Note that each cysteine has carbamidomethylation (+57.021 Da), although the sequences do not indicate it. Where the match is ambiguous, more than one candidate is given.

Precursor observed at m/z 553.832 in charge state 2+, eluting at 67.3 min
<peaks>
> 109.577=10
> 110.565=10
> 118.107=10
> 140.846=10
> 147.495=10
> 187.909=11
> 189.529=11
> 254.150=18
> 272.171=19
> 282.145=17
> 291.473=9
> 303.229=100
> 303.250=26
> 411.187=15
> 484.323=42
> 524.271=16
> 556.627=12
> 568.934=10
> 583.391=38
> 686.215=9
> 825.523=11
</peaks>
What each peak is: 272.171 is y2, 484.323 is y4, 583.391 is y5, 825.523 is y7, 282.145 is b3, 411.187 is b4, 524.271 is b5, 254.150 is a3
Candidates:
- [-17.0265]-QAVELVIVPR (prob. 99%)
Mods: cyclisation to pyroglutamate on the N-terminus
Theoretical neutral mass: 1105.6495 Da
Matched intensity: 43%
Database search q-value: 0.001
Protein match: Magnesium-chelatase subunit ChlD (chlD, P72772)
Residues: 317-326
Protein's organism: Synechocystis sp.
Neutral mass: 1105.649 Da
Residues whose order the peaks leave open: Q1-V3, I7-V8, P9-R10

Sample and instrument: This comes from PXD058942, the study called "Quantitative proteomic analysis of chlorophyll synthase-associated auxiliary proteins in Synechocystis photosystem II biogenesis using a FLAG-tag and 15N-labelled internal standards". Sampled organism(s): Synechocystis sp. PCC 6803. Proteolysis was carried out with trypsin. The spectra were recorded on Q Exactive HF.